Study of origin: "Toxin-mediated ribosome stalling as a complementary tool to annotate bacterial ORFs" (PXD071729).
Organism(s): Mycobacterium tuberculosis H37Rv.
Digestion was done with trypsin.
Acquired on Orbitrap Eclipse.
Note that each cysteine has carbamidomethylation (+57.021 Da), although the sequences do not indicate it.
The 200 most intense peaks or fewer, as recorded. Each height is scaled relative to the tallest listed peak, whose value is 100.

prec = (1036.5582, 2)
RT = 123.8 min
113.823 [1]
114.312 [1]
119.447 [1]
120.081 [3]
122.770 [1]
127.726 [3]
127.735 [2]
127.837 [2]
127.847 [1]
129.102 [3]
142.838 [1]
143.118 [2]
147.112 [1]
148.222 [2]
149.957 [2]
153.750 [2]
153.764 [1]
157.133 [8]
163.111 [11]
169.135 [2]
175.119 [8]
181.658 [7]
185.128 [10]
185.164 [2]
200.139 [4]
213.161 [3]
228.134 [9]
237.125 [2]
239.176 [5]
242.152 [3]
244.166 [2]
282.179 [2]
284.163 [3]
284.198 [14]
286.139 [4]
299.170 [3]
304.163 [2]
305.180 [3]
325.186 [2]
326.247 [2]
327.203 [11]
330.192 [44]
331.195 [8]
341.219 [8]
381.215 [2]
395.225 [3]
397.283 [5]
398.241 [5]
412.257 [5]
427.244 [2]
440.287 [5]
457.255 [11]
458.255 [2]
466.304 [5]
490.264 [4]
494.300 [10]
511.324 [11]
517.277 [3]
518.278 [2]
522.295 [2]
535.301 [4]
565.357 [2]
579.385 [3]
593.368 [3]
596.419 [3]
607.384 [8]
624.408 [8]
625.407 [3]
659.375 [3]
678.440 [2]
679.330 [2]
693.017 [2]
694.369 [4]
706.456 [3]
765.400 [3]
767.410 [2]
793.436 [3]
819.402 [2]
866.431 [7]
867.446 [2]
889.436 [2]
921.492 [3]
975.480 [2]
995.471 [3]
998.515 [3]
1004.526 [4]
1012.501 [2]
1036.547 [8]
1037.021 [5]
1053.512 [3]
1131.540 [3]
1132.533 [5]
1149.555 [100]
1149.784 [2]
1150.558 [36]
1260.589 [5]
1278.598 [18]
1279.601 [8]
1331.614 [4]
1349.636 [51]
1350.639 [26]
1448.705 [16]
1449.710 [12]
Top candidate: ALVLNLVAEPGETAGFSVER
ID confidence: 0.99
Modifications: none
Calculated monoisotopic mass: 2071.0950 Da
Error: +3.3 ppm
Matched intensity: 65%
Backbone bonds with an ion: 14 of 19
From protein: Putative gluconeogenesis factor (Rv1422, P9WMU5)
Observed mass: 2071.102 Da
Annotation:
120.081	F immonium
157.133	a2
175.119	y1
185.128	b2
185.164	internal LV-CO
200.139	internal LN-CO
213.161	internal LV
228.134	internal LN
284.198	b3
304.163	y2
326.247	internal LVL
327.203	internal VLN
341.219	internal LNL
397.283	b4
398.241	internal NLVA
440.287	internal LVLN
490.264	y4
494.300	b5-NH3
511.324	b5
607.384	b6-NH3
624.408	b6
625.407	b6 isotope
706.456	b7-NH3
765.400	y7
866.431	y8
995.471	y9
1131.540	y11-H2O
1132.533	y11-NH3
1149.555	y11
1150.558	y11 isotope
1260.589	y12-H2O
1278.598	y12
1279.601	y12 isotope
1331.614	y13-H2O
1349.636	y13
1350.639	y13 isotope
1448.705	y14
1449.710	y14 isotope